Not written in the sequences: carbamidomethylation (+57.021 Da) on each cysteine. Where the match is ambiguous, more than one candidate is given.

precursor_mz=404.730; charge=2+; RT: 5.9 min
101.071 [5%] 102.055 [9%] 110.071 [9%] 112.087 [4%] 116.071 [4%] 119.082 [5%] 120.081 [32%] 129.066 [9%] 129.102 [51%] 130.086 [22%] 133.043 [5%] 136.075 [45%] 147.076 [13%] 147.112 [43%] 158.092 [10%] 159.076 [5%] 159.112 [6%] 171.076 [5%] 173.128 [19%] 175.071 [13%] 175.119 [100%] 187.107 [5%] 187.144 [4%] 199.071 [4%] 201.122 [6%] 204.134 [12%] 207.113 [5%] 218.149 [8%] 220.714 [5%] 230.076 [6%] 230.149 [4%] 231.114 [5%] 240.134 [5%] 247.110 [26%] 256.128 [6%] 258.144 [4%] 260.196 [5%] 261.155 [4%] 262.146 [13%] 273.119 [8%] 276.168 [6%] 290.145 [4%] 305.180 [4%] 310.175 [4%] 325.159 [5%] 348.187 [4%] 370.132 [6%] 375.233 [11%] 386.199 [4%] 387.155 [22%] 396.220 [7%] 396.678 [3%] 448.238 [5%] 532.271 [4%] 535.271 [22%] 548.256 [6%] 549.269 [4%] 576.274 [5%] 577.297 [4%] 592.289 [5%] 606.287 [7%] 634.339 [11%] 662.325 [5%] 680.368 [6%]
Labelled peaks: 147.112 = y1, 204.134 = y2, 305.180 = y3, 680.368 = y6, 276.168 = b2, 129.102 = y1-H2O, 130.086 = y1-NH3, 187.107 = y2-NH3, 258.144 = y5-H2O 2+, 396.220 = prec-NH3 2+, 120.081 = imm. F
Likeliest peptide: KFIDTGK (0.45) or KFGESLK (0.30) or KFASDIK (0.10)
More than one peptide fits the precursor and some of the fragments.

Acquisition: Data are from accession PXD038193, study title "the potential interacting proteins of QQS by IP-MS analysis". The material is from Arabidopsis thaliana. The sample was digested using trypsin. Peptides were fragmented with HCD and the spectra were recorded on LTQ.